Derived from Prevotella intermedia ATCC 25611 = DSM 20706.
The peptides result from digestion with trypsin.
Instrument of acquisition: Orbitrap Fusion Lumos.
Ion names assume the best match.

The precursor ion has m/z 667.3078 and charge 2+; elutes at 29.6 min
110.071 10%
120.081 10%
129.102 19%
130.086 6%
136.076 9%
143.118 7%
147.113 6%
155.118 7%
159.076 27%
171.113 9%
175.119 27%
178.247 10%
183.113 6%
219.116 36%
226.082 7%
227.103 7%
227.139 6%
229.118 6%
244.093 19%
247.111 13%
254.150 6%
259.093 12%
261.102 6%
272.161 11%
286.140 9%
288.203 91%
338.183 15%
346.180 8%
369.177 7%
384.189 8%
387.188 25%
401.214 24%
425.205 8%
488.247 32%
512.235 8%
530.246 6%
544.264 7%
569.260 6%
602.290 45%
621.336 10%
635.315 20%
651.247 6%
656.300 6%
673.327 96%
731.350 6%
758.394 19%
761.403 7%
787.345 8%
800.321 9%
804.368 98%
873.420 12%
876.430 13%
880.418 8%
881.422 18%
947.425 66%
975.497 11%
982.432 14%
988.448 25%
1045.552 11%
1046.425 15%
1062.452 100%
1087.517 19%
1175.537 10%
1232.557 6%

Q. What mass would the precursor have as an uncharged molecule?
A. Multiplying (m/z − 1.00728) by 2 gives a neutral mass of 1332.601 Da.

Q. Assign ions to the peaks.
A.
m/z 175.119: y1 +R
m/z 401.214: y3 +PE
m/z 488.247: y4 +S
m/z 602.290: y5 +N
m/z 673.327: y6 +A
m/z 804.368: y7 +M
m/z 947.425: y8 +E[Methyl]
m/z 1062.452: y9 +D
m/z 1175.537: y10 +L
m/z 1232.557: y11 +G
m/z 159.076: b2 +TG
m/z 272.161: b3 +L
m/z 387.188: b4 +D
m/z 530.246: b5 +E[Methyl]
m/z 384.189: y3-NH3
m/z 656.300: y6-NH3
m/z 787.345: y7-NH3
m/z 254.150: b3-H2O
m/z 369.177: b4-H2O
m/z 512.235: b5-H2O
m/z 143.118: internal GL-CO
m/z 171.113: internal GL
m/z 227.103: internal PE
m/z 229.118: internal LD
m/z 259.093: internal DE[Methyl]
m/z 286.140: internal GLD

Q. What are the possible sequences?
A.
* TGLDE[Methyl]MANSPER: 0.90

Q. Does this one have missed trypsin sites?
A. No missed cleavages.

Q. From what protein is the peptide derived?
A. DUF4835 domain-containing protein (PIOMA14_II_0629, A0A0T7APU1), residues 224 to 235; the same sequence is also encoded elsewhere (other genes: 9).